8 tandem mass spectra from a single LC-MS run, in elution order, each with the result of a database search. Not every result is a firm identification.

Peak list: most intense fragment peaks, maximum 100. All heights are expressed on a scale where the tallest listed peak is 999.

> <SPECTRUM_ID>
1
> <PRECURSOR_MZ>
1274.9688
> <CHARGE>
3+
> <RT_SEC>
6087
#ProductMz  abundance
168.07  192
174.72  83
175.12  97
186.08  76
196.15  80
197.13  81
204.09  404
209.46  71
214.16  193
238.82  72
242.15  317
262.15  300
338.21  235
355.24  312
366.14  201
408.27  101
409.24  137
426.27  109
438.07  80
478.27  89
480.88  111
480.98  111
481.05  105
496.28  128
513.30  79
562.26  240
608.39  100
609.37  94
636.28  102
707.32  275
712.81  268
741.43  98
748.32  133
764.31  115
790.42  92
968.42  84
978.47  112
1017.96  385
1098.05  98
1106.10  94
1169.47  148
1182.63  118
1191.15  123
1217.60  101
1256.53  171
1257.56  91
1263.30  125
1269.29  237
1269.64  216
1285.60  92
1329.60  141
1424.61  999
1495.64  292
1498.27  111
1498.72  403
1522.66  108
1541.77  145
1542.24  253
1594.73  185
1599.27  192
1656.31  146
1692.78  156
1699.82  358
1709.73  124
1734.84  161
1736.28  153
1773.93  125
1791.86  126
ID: QLIASLDSPQLSQVHGVIQVDVAPASGGSGFSDAGGDSR, 0.99
Molecular formula: C162H260N48O59
Protein match: Protein-glutamine gamma-glutamyltransferase K (Tgm1, Q9JLF6)
Taxon: Mus musculus
Precursor neutral mass: 3821.885 Da
Labelled peaks: y1 +R at 175.12; y2 +S at 262.15; y6 at 562.26; y8 +SD at 764.31; y10 +GF at 968.42; y13 +GGS at 1169.47; y14 +S at 1256.53; y16 +PA at 1424.61; y16++ at 712.81; y17 +A at 1495.64; y17++ at 748.32; y18 +V at 1594.73; y19 +D at 1709.73; y27++ at 1285.60; y31++ at 1498.27; y32++ +S at 1541.77; y33++ +D at 1599.27; y36++ +ASL at 1734.84; b2 +QL at 242.15; b3 +I at 355.24; b4 +A at 426.27; b5 +S at 513.30; b7 +LD at 741.43; b17 at 1773.93; y19-NH3 at 1692.78; b3-NH3 at 338.21; b4-H2O at 408.27; b4-NH3 at 409.24; b5-NH3 at 496.28; b6-H2O at 608.39; b6-NH3 at 609.37; b21-H2O++ at 1106.10; b23-H2O++ at 1191.15; a2 at 214.16; prec-NH3+++ at 1269.29; prec-NH3+++ isotope at 1269.64

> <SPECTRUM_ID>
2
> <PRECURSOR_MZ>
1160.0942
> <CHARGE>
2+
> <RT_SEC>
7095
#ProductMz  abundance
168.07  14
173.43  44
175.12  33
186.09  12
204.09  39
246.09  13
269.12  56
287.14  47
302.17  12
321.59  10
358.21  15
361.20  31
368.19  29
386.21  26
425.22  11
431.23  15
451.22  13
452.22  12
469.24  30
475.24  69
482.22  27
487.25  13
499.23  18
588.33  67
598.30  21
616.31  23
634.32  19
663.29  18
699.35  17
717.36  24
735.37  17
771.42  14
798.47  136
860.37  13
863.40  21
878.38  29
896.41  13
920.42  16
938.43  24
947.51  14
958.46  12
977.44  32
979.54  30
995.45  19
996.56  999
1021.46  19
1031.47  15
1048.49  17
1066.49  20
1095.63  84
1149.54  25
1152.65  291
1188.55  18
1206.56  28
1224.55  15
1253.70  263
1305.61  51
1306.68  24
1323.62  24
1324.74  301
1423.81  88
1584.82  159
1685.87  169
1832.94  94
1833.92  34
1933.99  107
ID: GQTVTFTC[+58.0055]VATGVPTPIINWR, 0.90
Protein match: Basement membrane-specific heparan sulfate proteoglycan core protein (Hspg2, Q05793)
Taxon: Mus musculus
Precursor neutral mass: 2318.174 Da
Labelled peaks: y1 +R at 175.12; y2 +W at 361.20; y3 +N at 475.24; y4 +I at 588.33; y6 +PI at 798.47; y8 +PT at 996.56; y9 +V at 1095.63; y10 +G at 1152.65; y11 +T at 1253.70; y12 +A at 1324.74; y13 +V at 1423.81; y14 +C[+58.0055] at 1584.82; y15 +T at 1685.87; y16 +F at 1832.94; y17 +T at 1933.99; b2 +GQ at 186.09; b3 +T at 287.14; b4 +V at 386.21; b5 +T at 487.25; b6 +F at 634.32; b7 +T at 735.37; b9 +C[+58.0055]V at 995.45; b10 +A at 1066.49; b12 +TG at 1224.55; b13 +V at 1323.62; y8-NH3 at 979.54; b3-H2O at 269.12; b4-H2O at 368.19; b5-H2O at 469.24; b6-H2O at 616.31; b7-H2O at 717.36; b8-H2O at 878.38; b9-H2O at 977.44; b11-H2O at 1149.54; b12-H2O at 1206.56; b13-H2O at 1305.61; a4 at 358.21; internal-TVT at 302.17; y16 isotope at 1833.92

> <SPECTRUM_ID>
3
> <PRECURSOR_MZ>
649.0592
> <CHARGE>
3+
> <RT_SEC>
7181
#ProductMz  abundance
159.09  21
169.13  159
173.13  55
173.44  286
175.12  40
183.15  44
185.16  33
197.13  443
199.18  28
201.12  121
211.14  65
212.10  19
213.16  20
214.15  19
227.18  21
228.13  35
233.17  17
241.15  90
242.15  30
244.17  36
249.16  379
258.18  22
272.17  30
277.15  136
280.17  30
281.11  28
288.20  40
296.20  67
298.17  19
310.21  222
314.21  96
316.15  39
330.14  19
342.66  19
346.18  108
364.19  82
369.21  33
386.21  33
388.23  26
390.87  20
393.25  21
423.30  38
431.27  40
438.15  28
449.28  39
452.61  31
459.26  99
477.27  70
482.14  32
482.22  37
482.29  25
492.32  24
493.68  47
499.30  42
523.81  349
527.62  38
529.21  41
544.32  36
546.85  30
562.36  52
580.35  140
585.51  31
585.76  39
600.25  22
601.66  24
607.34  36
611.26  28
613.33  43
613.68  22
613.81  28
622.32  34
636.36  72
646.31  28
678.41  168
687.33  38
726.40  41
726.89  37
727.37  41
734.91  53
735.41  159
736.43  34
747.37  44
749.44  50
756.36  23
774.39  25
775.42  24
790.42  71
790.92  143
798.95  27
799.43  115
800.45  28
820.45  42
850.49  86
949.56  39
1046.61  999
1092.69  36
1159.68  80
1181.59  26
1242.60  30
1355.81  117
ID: YISLLPVIPVTLHLNPR, 0.99
Molecular formula: C93H153N23O22
Protein match: Sterol regulatory element-binding protein cleavage-activating protein (Scap, Q6GQT6)
Taxon: Mus musculus
Precursor neutral mass: 1944.156 Da
Labelled peaks: y1 +R at 175.12; y2 +P at 272.17; y3 +N at 386.21; y4 +L at 499.30; y5 +H at 636.36; y6 +L at 749.44; y7 +T at 850.49; y8 +V at 949.56; y9 +P at 1046.61; y9++ at 523.81; y10 +I at 1159.68; y10++ at 580.35; y12 +PV at 1355.81; y12++ at 678.41; b2 +YI at 277.15; b3 +S at 364.19; b4 +L at 477.27; b3-H2O at 346.18; b4-H2O at 459.26; a2 at 249.16; a4 at 449.28; internal-PV-CO at 169.13; internal-IS-CO at 173.13; internal-LP-CO at 183.15; internal-VI-CO at 185.16; internal-PV at 197.13; internal-LL-CO at 199.18; internal-IS at 201.12; internal-LP at 211.14; internal-NP at 212.10; internal-VI at 213.16; internal-LL at 227.18; internal-LN at 228.13; internal-PVT-H2O at 280.17; internal-ISL-H2O at 296.20; internal-PVT at 298.17; internal-LPV at 310.21; internal-ISL at 314.21; internal-LLPV at 423.30

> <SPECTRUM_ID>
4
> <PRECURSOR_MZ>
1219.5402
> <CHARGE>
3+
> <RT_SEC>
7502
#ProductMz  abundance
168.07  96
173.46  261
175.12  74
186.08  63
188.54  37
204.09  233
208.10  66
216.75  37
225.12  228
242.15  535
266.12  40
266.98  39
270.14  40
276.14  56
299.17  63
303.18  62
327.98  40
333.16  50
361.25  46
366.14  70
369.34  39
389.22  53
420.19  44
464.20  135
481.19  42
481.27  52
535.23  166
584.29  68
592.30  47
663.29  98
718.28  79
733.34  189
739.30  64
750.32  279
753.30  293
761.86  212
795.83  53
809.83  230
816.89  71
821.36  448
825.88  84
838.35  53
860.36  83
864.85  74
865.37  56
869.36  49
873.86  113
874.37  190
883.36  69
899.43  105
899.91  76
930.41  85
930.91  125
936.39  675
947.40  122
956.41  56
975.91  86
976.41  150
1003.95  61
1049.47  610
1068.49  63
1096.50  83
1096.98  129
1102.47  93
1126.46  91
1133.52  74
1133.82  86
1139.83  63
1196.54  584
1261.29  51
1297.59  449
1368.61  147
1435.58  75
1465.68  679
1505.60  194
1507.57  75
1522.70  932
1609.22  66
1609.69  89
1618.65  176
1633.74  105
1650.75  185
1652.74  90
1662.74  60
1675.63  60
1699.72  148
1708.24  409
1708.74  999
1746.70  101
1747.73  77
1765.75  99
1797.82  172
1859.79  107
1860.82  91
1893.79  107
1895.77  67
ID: LQPTGSQC[+58.0055]VEHEC[+58.0055]FALFQGPATFLDASQAC[+58.0055]QR, 0.90
Precursor neutral mass: 3655.599 Da
Labelled peaks: y1 +R at 175.12; y2 +Q at 303.18; y3 +C[+58.0055] at 464.20; y4 +A at 535.23; y5 +Q at 663.29; y6 +S at 750.32; y7 +A at 821.36; y8 +D at 936.39; y9 +L at 1049.47; y10 +F at 1196.54; y11 +T at 1297.59; y12 +A at 1368.61; y13 +P at 1465.68; y13++ at 733.34; y14 +G at 1522.70; y14++ at 761.86; y15 +Q at 1650.75; y15++ at 825.88; y16 +F at 1797.82; y16++ at 899.43; y28++ at 1609.22; y30++ +PT at 1708.24; b2 +LQ at 242.15; b6 at 584.29; b14++ at 838.35; b15 +A at 1746.70; b15++ at 873.86; b16 +L at 1859.79; b16++ at 930.41; b17++ +F at 1003.95; b19++ +QG at 1096.50; y15-NH3 at 1633.74; y15-H2O++ at 816.89; y30-NH3++ at 1699.72; b2-NH3 at 225.12; b15-H2O++ at 864.85; b15-NH3++ at 865.37; internal-PAT at 270.14; internal-FQ at 276.14; internal-FQG at 333.16; internal-LFQ at 389.22; b15++ isotope at 874.37; b16++ isotope at 930.91; b19++ isotope at 1096.98; y30++ isotope at 1708.74; b16 isotope at 1860.82

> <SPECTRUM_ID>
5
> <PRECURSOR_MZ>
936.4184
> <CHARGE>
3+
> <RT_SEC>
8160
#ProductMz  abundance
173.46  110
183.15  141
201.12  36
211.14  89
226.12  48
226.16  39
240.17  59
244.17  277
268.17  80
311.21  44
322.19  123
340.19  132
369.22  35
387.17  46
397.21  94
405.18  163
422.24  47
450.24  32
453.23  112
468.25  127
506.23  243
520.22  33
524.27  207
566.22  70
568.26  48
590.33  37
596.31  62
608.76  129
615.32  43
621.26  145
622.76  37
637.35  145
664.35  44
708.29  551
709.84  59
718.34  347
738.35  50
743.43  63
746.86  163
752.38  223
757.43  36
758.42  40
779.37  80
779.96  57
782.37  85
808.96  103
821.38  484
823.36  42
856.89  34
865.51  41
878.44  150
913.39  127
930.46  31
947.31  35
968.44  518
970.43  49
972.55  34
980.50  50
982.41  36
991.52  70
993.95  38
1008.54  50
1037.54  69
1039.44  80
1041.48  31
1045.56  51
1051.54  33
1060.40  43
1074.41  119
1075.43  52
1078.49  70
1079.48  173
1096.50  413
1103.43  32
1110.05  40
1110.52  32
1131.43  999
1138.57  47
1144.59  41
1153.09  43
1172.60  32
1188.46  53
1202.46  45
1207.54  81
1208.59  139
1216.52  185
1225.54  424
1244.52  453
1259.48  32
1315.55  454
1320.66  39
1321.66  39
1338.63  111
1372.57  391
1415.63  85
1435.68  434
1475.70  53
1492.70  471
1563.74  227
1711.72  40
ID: AIHMALDC[+58.0055]C[+58.0055]GIAGPLEQFISDTC[+58.0055]PK, 0.90
Protein match: CD9 antigen (Cd9, P40240)
Taxon: Mus musculus
Precursor neutral mass: 2806.233 Da
Labelled peaks: y2 +PK at 244.17; y3 +C[+58.0055] at 405.18; y4 +T at 506.23; y5 +D at 621.26; y6 +S at 708.29; y7 +I at 821.38; y8 +F at 968.44; y9 +Q at 1096.50; y10 +E at 1225.54; y11 +L at 1338.63; y12 +P at 1435.68; y12++ at 718.34; y13 +G at 1492.70; y13++ at 746.86; y14 +A at 1563.74; y14++ at 782.37; b3 +AIH at 322.19; b4 +M at 453.23; b5 +A at 524.27; b6 +L at 637.35; b7 +D at 752.38; b8 +C[+58.0055] at 913.39; b9 +C[+58.0055] at 1074.41; b10 +G at 1131.43; b10++ at 566.22; b11 +I at 1244.52; b11++ at 622.76; b12 +A at 1315.55; b13 +G at 1372.57; b18++ at 993.95; y2-H2O at 226.16; y3-H2O at 387.17; y9-H2O at 1078.49; y9-NH3 at 1079.48; y10-H2O at 1207.54; y12-NH3++ at 709.84; y13-NH3++ at 738.35; b19-H2O++ at 1041.48; a10 at 1103.43; a11 at 1216.52; internal-PL-CO at 183.15; internal-IS at 201.12; internal-PL at 211.14; internal-AGP at 226.12; internal-GPL at 268.17; internal-PLE at 340.19; internal-GPLE at 397.21; internal-PLEQ at 468.25; internal-PLEQF at 615.32

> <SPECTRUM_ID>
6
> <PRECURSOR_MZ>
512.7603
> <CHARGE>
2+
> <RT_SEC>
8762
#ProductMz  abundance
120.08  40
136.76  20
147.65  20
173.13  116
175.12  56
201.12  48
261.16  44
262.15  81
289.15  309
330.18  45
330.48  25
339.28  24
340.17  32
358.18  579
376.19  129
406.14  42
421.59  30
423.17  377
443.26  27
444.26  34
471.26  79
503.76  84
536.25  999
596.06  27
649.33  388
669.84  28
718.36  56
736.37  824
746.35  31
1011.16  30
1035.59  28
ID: DFLC[+58.0055]ISLR, 0.75 or DFLIC[+58.0055]SLR, 0.15
Precursor neutral mass: 1023.506 Da
Labelled peaks (top candidate): y1 +R at 175.12; y5 at 649.33; b3 +DFL at 376.19; b3-H2O at 358.18; prec-H2O++ at 503.76; immonium F at 120.08

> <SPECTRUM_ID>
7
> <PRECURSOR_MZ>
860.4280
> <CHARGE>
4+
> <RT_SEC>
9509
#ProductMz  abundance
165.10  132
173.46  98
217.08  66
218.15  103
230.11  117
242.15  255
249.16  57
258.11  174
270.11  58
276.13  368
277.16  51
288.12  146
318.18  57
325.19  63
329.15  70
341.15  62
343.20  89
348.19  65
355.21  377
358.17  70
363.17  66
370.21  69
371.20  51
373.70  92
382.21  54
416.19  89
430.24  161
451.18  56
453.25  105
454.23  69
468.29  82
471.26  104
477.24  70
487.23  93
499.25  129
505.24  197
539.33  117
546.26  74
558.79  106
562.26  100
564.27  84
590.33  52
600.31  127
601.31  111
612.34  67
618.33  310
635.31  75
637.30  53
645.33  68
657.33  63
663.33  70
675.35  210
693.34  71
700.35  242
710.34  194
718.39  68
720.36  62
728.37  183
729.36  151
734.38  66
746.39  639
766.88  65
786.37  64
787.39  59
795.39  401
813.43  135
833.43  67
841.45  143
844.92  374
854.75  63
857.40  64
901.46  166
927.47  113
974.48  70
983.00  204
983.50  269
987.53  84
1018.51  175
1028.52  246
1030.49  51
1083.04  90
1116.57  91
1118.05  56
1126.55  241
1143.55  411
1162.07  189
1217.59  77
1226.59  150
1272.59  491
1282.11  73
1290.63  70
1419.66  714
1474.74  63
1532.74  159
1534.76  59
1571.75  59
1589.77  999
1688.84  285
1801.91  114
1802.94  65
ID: FQSAAIGALQEASEAYLVGLFEDTNLC[+58.0055]AIHAK, 0.90
Precursor neutral mass: 3437.683 Da
Labelled peaks: y2 +AK at 218.15; y3 +H at 355.21; y4 +I at 468.29; y5 +A at 539.33; y6 +C[+58.0055] at 700.35; y7 +L at 813.43; y8 +N at 927.47; y9 +T at 1028.52; y10 +D at 1143.55; y11 +E at 1272.59; y12 +F at 1419.66; y12++ at 710.34; y13 +L at 1532.74; y13++ at 766.88; y14 +G at 1589.77; y14++ at 795.39; y15 +V at 1688.84; y15++ at 844.92; y16 +L at 1801.91; y16++ at 901.46; y16+++ at 601.31; y17++ +Y at 983.00; y18++ +A at 1018.51; y19++ +E at 1083.04; y20++ +S at 1126.55; y21++ +A at 1162.07; y22++ +E at 1226.59; y23++ +Q at 1290.63; b2 +FQ at 276.13; b3 +S at 363.17; b5 +AA at 505.24; b6 +I at 618.33; b7 +G at 675.35; b8 +A at 746.39; b10 +LQ at 987.53; b11 +E at 1116.57; y14-H2O at 1571.75; y17-NH3++ at 974.48; y20-NH3++ at 1118.05; y22-H2O++ at 1217.59; y23-NH3++ at 1282.11; b4-H2O at 416.19; b5-H2O at 487.23; b6-H2O at 600.31; b8-H2O at 728.37; b8-NH3 at 729.36; a5 at 477.24; a6 at 590.33; a8 at 718.39; internal-SE at 217.08; internal-SAA at 230.11; internal-LQ at 242.15; internal-YL-CO at 249.16; internal-QE at 258.11; internal-EAS-H2O at 270.11; internal-YL at 277.16; internal-EAS at 288.12; internal-GLF at 318.18; internal-QEA at 329.15; internal-SAAI at 343.20; internal-AYL at 348.19; internal-QSAA at 358.17; internal-GALQ at 370.21; internal-LQE at 371.20; internal-SEAY at 451.18; y17++ isotope at 983.50; y16 isotope at 1802.94

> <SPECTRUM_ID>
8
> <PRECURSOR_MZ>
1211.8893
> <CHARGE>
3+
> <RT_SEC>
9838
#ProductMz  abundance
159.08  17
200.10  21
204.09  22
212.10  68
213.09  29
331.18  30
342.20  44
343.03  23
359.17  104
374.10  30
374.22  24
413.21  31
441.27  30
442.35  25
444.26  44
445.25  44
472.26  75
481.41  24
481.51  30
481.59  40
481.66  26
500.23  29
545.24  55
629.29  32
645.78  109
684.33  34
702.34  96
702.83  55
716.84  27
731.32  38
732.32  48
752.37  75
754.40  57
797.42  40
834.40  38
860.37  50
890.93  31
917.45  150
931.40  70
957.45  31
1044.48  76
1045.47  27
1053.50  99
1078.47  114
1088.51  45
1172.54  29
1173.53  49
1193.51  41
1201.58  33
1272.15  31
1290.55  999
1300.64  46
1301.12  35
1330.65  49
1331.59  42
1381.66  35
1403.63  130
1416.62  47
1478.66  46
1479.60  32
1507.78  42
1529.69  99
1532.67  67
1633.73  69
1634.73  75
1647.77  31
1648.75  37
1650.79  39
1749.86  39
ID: AQC[+58.0055]LAWEALEDQLPNFLTELPDC[+58.0055]PC[+58.0055]TLAQAR, 0.90
Protein match: Sushi domain-containing protein 2 (Susd2, Q9DBX3)
Taxon: Mus musculus
Precursor neutral mass: 3632.646 Da
Labelled peaks: y3 +QAR at 374.22; y4 +A at 445.25; y8 at 917.45; y9 +C[+58.0055] at 1078.47; y10 +D at 1193.51; y11 +P at 1290.55; y11++ at 645.78; y12 +L at 1403.63; y13 +E at 1532.67; y14 +T at 1633.73; b2 +AQ at 200.10; b5 +C[+58.0055]LA at 545.24; b6 +W at 731.32; b7 +E at 860.37; b8 +A at 931.40; b9 +L at 1044.48; b10 +E at 1173.53; b12 +DQ at 1416.62; b13 +L at 1529.69; internal-PN at 212.10; internal-PD at 213.09; internal-PNF at 359.17; internal-PDC[+58.0055] at 374.10; internal-LPNF at 472.26; internal-PNFLTE at 702.34; b9 isotope at 1045.47; y14 isotope at 1634.73

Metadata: The specimen is from Mus musculus. Extracellular vesicles were isolated from embryonic day 10.5 placentas of control mice and mice with a uterine-specific Nodal knockout. Proteomes of the vesicles were compared to see whether they reflect impaired placentation and midgestational pregnancy complications. Conditions of this sample: material: placental extracellular vesicles; time: embryonic day 10.5; extract: size exclusion chromatography EVs, gel band. Protein cleavage by trypsin. The instrument used was Orbitrap Fusion.